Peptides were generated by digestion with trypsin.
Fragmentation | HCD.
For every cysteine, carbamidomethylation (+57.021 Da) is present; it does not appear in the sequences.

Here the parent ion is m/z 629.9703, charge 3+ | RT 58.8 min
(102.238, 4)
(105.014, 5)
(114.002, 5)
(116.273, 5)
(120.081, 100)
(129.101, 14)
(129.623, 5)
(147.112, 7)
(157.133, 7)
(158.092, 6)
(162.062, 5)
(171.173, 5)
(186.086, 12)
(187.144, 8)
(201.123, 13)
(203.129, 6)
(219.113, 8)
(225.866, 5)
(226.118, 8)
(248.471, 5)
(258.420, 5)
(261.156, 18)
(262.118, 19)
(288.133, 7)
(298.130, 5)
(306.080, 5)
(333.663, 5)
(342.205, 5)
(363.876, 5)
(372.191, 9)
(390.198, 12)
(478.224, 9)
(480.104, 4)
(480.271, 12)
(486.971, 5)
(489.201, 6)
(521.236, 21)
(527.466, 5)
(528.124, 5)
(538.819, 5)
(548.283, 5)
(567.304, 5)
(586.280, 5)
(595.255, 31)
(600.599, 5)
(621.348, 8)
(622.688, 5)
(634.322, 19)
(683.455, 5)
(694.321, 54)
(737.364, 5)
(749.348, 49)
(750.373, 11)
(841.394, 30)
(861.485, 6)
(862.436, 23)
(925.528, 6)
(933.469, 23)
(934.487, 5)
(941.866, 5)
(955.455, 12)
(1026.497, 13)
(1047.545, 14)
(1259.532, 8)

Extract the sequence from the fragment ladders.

In neutral form, the 3+ precursor at m/z 629.9703 has a mass of 1886.889 Da.

y ions in order from the C-terminus, measured from water plus a proton (19.018):
y1 147.112: +128.094 = K
y2 261.156: +114.044 = N
y3 390.198: +129.042 = E
y4 521.236: +131.038 = M
y5 634.322: +113.086 = L/I
y6 749.348: +115.026 = D
y7 862.436: +113.088 = L/I
y8 933.469: +71.033 = A
Mass difference, last y ion to MH+: 954.43 = a gap, not read here

The b series goes from the N-terminus, and its starting value is a proton (1.007):
b ion 595.255: +594.248 = a gap, not read here
b ion 694.321: +99.066 = V
b ion 841.394: +147.073 = F

Joining the ladders at b 841.394 and y 933.469: 114.04 = N

From these steps alone: <594.248>VFNALDLMENK. Read L as L or I.

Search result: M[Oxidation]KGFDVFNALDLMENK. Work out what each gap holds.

594.248 Da is M[Oxidation]KGFD, whose residues add up to 594.247.
Calculated mass 1886.891 Da; observed 1886.889 Da.

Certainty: 0.99
Explained peaks:
* 120.081 = imm. F
* 129.101 = y1-H2O
* 147.112 = y1
* 158.092 = internal NA-CO
* 186.086 = internal NA
* 261.156 = y2
* 262.118 = internal FN
* 298.130 = b5 2+
* 372.191 = y3-H2O
* 390.198 = y3
* 478.224 = b8 2+
* 489.201 = internal DLME
* 521.236 = y4
* 595.255 = b5
* 634.322 = y5
* 694.321 = b6
* 749.348 = y6
* 841.394 = b7
* 862.436 = y7
* 933.469 = y8